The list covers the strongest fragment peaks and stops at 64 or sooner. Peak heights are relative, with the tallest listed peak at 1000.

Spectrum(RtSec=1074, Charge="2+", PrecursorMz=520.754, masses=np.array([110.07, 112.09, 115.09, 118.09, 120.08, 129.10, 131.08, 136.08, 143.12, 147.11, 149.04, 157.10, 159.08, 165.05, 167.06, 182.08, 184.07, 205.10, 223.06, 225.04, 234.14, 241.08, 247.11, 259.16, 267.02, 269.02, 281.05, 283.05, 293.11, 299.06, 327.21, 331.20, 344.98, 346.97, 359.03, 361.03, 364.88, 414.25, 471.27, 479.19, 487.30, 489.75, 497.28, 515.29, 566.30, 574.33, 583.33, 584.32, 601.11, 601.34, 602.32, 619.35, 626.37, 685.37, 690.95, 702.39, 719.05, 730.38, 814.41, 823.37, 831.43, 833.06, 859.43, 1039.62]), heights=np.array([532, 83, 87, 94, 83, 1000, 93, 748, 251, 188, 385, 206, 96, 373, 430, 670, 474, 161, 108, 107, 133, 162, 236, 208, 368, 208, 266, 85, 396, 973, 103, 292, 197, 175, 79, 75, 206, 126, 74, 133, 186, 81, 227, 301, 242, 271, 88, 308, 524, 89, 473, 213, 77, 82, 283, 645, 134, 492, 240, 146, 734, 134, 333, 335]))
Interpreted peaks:
y1 +Y	182.08
b3 +RVA	327.21
b4 +S	414.25
b5 +T	515.29
b6 +S	602.32
b7 +Q	730.38
b8 +E	859.43
y2-H2O	293.11
b5-H2O	497.28
b6-H2O	584.32
a5	487.30
a6	574.33
a7	702.39
a8	831.43
R-NH3 immonium	112.09
Y immonium	136.08
First choice: RVASTSQEY
Est. probability: 99%
Lower-ranked matches: none found
Modifications: none | Formula: C43H69N13O17 | Calculated mass: 1039.4934 Da | Matched intensity: 35% | Protein: Cyclin-G-associated kinase (GAK, O14976) | Location: 607-615 | Neutral mass: 1039.493 Da | Order not shown by the fragments: R1-A3

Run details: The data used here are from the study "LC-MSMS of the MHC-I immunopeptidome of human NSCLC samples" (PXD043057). Taxon: Homo sapiens. The sample: material: lung tumor tissue; clinical group: non-small cell lung carcinoma; extract: MHC class I immunoprecipitation (W6/32), eluted peptides. No protease was used to prepare these peptides. Acquisition instrument: orbitrap.